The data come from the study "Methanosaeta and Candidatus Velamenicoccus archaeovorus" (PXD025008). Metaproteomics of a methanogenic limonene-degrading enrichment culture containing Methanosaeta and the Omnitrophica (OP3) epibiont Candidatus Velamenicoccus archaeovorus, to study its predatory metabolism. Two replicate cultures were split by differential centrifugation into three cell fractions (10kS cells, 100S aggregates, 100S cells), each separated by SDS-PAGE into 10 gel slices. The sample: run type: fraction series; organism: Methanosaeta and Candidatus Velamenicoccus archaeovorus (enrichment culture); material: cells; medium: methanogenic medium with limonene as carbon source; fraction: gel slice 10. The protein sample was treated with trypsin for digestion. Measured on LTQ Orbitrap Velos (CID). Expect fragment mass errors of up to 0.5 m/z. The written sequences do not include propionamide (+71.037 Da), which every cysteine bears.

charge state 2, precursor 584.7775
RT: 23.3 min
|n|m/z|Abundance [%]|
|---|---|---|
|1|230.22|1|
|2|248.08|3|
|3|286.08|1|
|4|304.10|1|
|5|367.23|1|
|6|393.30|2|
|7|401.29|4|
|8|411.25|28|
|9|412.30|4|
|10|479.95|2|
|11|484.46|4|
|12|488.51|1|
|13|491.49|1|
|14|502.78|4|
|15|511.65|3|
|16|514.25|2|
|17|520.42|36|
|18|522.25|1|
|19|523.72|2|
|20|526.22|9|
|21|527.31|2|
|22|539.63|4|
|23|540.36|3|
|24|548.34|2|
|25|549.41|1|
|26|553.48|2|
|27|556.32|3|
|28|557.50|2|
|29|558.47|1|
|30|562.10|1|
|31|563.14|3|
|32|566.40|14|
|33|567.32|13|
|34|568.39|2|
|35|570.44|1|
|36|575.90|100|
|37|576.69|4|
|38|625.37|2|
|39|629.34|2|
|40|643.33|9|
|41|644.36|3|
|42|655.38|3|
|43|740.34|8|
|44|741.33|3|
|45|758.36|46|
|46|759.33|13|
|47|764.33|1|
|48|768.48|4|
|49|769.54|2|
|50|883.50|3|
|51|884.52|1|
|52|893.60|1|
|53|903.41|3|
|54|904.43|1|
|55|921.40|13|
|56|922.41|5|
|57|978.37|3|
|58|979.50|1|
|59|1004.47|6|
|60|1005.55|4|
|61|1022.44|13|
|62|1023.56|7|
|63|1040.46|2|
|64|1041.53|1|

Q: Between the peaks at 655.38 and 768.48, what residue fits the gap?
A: Peak-to-peak difference 113.10; matches leucine or isoleucine (L/I), residue mass 113.08.

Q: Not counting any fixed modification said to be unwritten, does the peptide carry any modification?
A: No, nothing to report.

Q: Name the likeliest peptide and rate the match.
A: ERDIEDYTK
Assignment confidence: very high

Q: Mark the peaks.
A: y2 = 248.08; y3-H2O = 393.30; b3 = 401.29; y3 = 411.25; y3 M+1 = 412.30; b4 = 514.25; y8²⁺ = 520.42; y4 = 526.22; y4 M+1 = 527.31; parent-H2O²⁺ = 575.90; b5 = 643.33; b5 M+1 = 644.36; y5 = 655.38; b6-H2O = 740.34; b6 = 758.36; b6 M+1 = 759.33; y6 = 768.48; y6 M+1 = 769.54; y7 = 883.50; y7 M+1 = 884.52; b7-H2O = 903.41; b7 = 921.40; b7 M+1 = 922.41; b8-H2O = 1004.47; b8 = 1022.44; b8 M+1 = 1023.56

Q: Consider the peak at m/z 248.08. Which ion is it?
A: The peak at m/z 248.08 is the ion y2, which here means the last 2 residues (TK), charge 1+.

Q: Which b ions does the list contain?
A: b3, b4, b5, b6, b7 and b8.

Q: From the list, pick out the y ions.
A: y2, y3, y4, y5, y6, y7 and y8.